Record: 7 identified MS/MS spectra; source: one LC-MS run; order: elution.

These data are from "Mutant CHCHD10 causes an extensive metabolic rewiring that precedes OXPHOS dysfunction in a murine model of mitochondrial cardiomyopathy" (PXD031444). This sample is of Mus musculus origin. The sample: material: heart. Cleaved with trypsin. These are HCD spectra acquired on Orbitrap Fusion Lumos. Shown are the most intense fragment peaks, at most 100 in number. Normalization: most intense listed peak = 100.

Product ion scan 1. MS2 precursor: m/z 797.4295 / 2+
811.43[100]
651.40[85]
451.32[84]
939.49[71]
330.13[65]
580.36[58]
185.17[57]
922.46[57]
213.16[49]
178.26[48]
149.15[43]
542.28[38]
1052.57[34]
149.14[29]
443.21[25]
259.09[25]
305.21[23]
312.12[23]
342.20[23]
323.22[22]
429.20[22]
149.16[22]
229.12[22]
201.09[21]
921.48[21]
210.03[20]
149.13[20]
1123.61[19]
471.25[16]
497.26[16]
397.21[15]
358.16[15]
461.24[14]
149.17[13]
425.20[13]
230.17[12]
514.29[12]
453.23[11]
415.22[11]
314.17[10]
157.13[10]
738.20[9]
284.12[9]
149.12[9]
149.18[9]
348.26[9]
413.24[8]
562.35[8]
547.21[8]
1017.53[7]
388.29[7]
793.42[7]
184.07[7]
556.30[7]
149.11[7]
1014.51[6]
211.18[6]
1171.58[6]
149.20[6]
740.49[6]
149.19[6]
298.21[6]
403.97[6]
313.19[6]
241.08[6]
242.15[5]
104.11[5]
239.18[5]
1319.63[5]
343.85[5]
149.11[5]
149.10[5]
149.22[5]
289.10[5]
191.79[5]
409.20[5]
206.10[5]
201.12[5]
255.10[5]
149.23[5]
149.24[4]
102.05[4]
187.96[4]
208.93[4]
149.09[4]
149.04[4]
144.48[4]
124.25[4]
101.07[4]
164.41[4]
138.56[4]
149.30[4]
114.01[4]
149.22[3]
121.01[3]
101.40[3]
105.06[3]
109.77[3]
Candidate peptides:
  LVEEAIQC(cam)AEK(tmtpro) (confidence 99%)
Precursor mass error: +2.5 ppm | Intensity explained: 65%
Marked peaks: 101.07 immonium Q, 102.05 immonium E, 185.17 a2, 201.09 internal EA, 201.12 internal VE-CO, 213.16 b2, 229.12 internal VE, 241.08 internal EE-H2O, 242.15 internal IQ, 259.09 internal EE, 289.10 internal QC(cam), 305.21 tag ion, 312.12 internal EEA-H2O, 313.19 internal AIQ, 314.17 internal EAI, 330.13 internal EEA, 342.20 b3, 358.16 internal VEE, 429.20 internal VEEA, 443.21 internal EEAI, 451.32 y1, 453.23 b4-H2O, 461.24 y5-H2O^2, 471.25 b4, 514.29 a5, 542.28 b5, 562.35 y2-H2O, 580.36 y2, 651.40 y3, 793.42 y4-H2O, 811.43 y4, 921.48 y5-H2O, 922.46 y5-NH3, 939.49 y5, 1052.57 y6, 1123.61 y7

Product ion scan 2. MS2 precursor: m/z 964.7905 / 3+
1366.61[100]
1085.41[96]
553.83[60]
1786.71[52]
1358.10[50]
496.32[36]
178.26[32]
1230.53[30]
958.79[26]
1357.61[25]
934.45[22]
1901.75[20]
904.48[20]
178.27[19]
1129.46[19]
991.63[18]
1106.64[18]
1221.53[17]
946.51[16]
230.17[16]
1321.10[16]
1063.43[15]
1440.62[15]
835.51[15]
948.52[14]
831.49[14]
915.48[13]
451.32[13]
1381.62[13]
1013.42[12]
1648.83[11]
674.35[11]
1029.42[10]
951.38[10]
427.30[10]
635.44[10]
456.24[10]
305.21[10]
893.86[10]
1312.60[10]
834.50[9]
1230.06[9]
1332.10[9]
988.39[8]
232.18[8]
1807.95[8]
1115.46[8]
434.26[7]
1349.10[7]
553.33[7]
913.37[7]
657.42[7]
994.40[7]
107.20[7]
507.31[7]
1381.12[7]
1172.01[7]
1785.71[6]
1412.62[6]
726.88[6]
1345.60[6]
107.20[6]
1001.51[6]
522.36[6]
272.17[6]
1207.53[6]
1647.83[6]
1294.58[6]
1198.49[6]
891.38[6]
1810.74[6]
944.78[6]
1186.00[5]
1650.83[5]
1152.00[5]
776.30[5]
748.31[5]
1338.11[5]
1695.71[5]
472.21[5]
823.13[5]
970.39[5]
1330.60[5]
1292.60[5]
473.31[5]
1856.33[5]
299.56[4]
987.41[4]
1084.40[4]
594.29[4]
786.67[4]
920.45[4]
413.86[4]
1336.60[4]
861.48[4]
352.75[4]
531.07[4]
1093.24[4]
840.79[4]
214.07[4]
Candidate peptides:
  (tmtpro)-EC(cam)C(cam)HGDLLEC(cam)ADDRAELAK(tmtpro) + a sodium ion in place of a proton (+21.982 Da) (site open) (confidence 90%)
Marked peaks: 305.21 tag ion, 434.26 b1, 451.32 y1, 472.21 internal DRAE, 496.32 y6^2, 522.36 y2, 553.83 y7^2, 594.29 b2, 635.44 y3, 726.88 y10^2, 835.51 y5, 891.38 b4, 893.86 b12^2, 904.48 y13^2, 951.38 b13^2, 958.79 parent-H2O^3, 991.63 y6, 1001.51 y15^2, 1029.42 b14^2, 1085.41 b6, 1106.64 y7, 1129.46 b16^2, 1186.00 b17^2, 1198.49 b7, 1221.53 b18^2, 1230.06 y18^2, 1412.62 a9, 1440.62 b9, 1786.71 b12, 1807.95 y13, 1901.75 b13

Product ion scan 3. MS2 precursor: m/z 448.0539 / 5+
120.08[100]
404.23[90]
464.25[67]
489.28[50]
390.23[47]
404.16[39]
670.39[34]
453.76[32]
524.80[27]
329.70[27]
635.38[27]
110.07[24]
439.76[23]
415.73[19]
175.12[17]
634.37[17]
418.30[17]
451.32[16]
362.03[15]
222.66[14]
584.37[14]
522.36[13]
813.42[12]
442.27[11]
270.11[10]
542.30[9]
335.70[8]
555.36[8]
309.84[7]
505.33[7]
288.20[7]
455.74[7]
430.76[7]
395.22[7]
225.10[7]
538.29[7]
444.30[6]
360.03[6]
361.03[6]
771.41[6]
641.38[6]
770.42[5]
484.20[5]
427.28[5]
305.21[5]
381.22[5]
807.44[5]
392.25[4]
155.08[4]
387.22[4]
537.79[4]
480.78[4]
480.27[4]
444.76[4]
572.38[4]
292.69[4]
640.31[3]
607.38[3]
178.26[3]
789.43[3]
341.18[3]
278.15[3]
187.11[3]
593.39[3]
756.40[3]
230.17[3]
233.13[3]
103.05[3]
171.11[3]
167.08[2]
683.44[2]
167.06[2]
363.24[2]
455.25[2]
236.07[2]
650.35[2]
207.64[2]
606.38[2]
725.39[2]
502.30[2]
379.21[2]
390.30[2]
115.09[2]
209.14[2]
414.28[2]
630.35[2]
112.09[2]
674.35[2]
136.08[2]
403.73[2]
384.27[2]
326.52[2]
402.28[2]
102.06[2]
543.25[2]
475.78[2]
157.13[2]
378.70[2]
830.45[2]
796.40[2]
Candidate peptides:
  (tmtpro)-HLDHVAALFPGDVDRLR picked at isotope +1 (confidence 99%)
Intensity explained: 65%
Marked peaks: 110.07 immonium H, 112.09 immonium R-NH3, 120.08 immonium F, 155.08 internal PG, 171.11 internal VA, 175.12 y1, 222.66 y3^2, 270.11 internal PGD, 288.20 y2, 305.21 tag ion, 309.84 y8^3, 326.52 b6^3, 329.70 y5^2, 335.70 b3^2, 378.70 y6-NH3^2, 379.21 internal HVAA, 387.22 y6^2, 395.22 b4-H2O^2, 404.23 b4^2, 414.28 a1, 415.73 y7^2, 427.28 y3-NH3, 442.27 b1, 444.30 y3, 444.76 b5-H2O^2, 453.76 b5^2, 455.25 y8-H2O^2, 455.74 y8-NH3^2, 464.25 y8^2, 480.27 b6-H2O^2, 480.78 b6-H2O^2 M+1, 484.20 internal PGDVD, 489.28 b6^2, 524.80 b7^2, 537.79 y9^2, 538.29 y9^2 M+1, 542.30 y4-NH3, 555.36 b2, 640.31 internal PGDVDR, 641.38 y5-NH3, 670.39 b3, 756.40 y6-NH3, 789.43 b12^2, 807.44 b4, 813.42 y7-NH3, 830.45 y7

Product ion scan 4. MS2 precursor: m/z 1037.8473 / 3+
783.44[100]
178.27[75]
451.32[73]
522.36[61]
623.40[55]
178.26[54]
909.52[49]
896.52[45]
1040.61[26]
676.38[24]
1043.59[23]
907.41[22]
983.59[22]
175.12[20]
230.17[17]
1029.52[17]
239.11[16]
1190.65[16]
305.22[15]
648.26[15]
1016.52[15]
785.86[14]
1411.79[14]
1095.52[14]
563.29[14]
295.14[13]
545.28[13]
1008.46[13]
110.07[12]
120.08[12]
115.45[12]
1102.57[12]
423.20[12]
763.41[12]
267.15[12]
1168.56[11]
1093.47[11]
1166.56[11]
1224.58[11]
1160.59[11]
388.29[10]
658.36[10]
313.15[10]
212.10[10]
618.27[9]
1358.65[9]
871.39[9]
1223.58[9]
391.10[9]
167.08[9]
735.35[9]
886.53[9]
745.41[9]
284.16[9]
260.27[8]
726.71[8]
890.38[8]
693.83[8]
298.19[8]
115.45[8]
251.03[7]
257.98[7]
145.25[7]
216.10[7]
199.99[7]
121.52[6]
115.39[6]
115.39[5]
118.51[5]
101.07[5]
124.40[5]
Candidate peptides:
  HTGPGILSM(ox)ANAGPNTNGSQFFIC(cam)TAK(tmtpro) (confidence 99%)
Precursor mass error: -1.2 ppm | Intensity explained: 52%
Marked peaks: 101.07 immonium Q, 110.07 immonium H, 120.08 immonium F, 212.10 internal PN, 216.10 internal NT, 239.11 b2, 267.15 internal FF-CO, 295.14 internal FF, 305.22 tag ion, 313.15 internal PNT, 423.20 internal QFF, 451.32 y1, 522.36 y2, 545.28 b6-H2O, 563.29 b6, 623.40 y3, 658.36 b7-H2O, 676.38 b7, 745.41 b8-H2O, 763.41 b8, 783.44 y4, 896.52 y5, 1016.52 parent-CH4SO^3, 1043.59 y6, 1095.52 b11, 1102.57 b12-CH4SO, 1166.56 b12, 1190.65 y7, 1223.58 b13, 1224.58 b13 M+1

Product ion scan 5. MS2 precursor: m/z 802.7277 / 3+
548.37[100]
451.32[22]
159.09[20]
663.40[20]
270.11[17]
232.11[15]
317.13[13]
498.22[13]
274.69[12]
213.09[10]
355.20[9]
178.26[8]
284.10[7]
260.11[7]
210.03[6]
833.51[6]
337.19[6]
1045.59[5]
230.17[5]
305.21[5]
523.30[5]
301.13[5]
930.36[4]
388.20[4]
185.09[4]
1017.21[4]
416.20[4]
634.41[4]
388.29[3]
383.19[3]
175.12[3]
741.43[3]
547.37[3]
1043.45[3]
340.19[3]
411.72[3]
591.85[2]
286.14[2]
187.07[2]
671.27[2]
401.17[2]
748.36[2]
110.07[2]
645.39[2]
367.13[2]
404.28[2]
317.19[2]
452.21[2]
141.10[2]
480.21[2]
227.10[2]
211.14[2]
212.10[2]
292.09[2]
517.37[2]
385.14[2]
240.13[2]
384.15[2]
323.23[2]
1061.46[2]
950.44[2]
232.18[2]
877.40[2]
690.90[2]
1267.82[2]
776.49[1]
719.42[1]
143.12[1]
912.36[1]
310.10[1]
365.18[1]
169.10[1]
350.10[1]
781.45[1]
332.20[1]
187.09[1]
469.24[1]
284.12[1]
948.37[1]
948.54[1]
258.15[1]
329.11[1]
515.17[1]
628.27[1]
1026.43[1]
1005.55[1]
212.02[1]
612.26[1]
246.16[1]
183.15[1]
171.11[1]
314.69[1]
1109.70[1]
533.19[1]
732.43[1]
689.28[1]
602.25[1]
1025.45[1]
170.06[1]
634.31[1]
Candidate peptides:
  C(cam)VGVGESDGSIWNPDGIDPK(tmtpro) (confidence 99%)
Precursor mass error: +4.9 ppm | Intensity explained: 70%
Marked peaks: 143.12 internal GI-CO, 159.09 immonium W, 171.11 internal GI, 185.09 internal PD-CO, 187.07 internal GE, 212.10 internal NP, 213.09 internal PD, 232.11 a2, 240.13 internal GSI-H2O, 258.15 internal GSI, 260.11 b2, 270.11 internal PDG, 274.69 y2^2, 286.14 internal VGE, 301.13 internal WN, 305.21 tag ion, 317.13 b3, 332.20 y3^2, 383.19 internal PDGI, 384.15 internal NPDG, 388.20 a4, 401.17 internal DGID, 416.20 b4, 451.32 y1, 498.22 internal PDGID, 523.30 y7^2, 548.37 y2, 645.39 y3-H2O, 663.40 y3, 776.49 y4, 833.51 y5, 930.36 b10-H2O, 948.37 b10, 948.54 y6, 1043.45 b11-H2O, 1045.59 y7, 1061.46 b11

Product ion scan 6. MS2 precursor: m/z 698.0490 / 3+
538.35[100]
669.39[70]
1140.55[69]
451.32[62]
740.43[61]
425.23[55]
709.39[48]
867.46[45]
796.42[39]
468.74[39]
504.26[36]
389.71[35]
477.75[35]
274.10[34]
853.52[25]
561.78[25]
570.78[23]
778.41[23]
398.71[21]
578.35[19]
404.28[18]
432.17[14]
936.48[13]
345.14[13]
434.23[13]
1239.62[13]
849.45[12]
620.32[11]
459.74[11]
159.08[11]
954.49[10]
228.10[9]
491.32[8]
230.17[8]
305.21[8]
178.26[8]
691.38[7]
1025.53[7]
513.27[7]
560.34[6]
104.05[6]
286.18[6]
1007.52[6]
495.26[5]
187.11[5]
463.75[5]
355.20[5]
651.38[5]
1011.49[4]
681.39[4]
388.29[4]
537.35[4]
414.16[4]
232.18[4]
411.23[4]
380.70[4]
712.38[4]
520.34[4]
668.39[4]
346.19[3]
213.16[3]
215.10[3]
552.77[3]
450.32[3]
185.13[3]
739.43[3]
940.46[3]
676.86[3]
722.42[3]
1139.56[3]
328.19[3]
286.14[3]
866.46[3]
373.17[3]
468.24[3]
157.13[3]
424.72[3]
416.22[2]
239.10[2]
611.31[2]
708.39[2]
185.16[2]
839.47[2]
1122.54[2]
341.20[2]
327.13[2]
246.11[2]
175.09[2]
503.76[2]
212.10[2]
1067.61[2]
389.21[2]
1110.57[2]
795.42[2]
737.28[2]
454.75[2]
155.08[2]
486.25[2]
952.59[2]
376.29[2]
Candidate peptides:
  (tmtpro)-VSSMSASADVLAMSK(tmtpro) (confidence 99%)
Precursor mass error: +2.4 ppm | Intensity explained: 63%
Marked peaks: 104.05 immonium M, 157.13 internal LA-CO, 159.08 internal SA, 185.13 internal LA, 185.16 internal VL-CO, 187.11 internal DV-CO, 213.16 internal VL, 215.10 internal DV, 228.10 internal SAS-H2O, 246.11 internal SAS, 274.10 internal SAD, 286.14 internal ADV, 305.21 tag ion, 328.19 internal DVL, 345.14 internal ASAD, 373.17 internal SADV, 376.29 a1, 404.28 b1, 451.32 y1, 491.32 b2, 520.34 y2-H2O, 538.35 y2, 560.34 b3-H2O, 578.35 b3, 651.38 y3-H2O, 669.39 y3, 681.39 a4, 691.38 b4-H2O, 709.39 b4, 722.42 y4-H2O, 740.43 y4, 778.41 b5-H2O, 796.42 b5, 839.47 a6, 849.45 b6-H2O, 853.52 y5, 867.46 b6, 936.48 b7-H2O, 952.59 y6, 954.49 b7, 1007.52 b8-H2O, 1025.53 b8, 1067.61 y7, 1122.54 b9-H2O, 1140.55 b9, 1239.62 b10

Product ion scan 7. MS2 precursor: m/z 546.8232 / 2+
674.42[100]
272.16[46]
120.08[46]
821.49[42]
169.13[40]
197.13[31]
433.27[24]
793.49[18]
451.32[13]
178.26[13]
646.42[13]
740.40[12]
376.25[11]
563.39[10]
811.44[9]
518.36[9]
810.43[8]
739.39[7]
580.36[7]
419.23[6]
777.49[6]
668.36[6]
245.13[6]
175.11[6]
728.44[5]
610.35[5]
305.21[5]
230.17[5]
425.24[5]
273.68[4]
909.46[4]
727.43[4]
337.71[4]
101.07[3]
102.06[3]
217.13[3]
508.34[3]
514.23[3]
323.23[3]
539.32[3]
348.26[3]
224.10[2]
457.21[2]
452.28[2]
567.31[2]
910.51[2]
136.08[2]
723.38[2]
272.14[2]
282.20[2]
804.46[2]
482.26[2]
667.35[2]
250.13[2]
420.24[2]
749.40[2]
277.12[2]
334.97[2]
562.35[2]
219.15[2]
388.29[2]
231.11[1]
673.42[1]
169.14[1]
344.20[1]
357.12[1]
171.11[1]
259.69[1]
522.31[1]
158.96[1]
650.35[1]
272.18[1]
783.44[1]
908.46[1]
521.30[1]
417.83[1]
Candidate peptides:
  (tmtpro)-AGLQFPVG (confidence 95%)
Precursor mass error: +1.7 ppm | Intensity explained: 68%
Marked peaks: 101.07 immonium Q, 120.08 immonium F, 169.13 internal PV-CO, 171.11 internal GL, 175.11 y2, 197.13 internal PV, 217.13 internal FP-CO, 245.13 internal FP, 272.16 y3, 305.21 tag ion, 344.20 internal FPV, 348.26 a1, 376.25 b1, 419.23 y4, 433.27 b2, 518.36 a3, 646.42 a4, 674.42 b4, 793.49 a5, 804.46 b5-NH3, 821.49 b5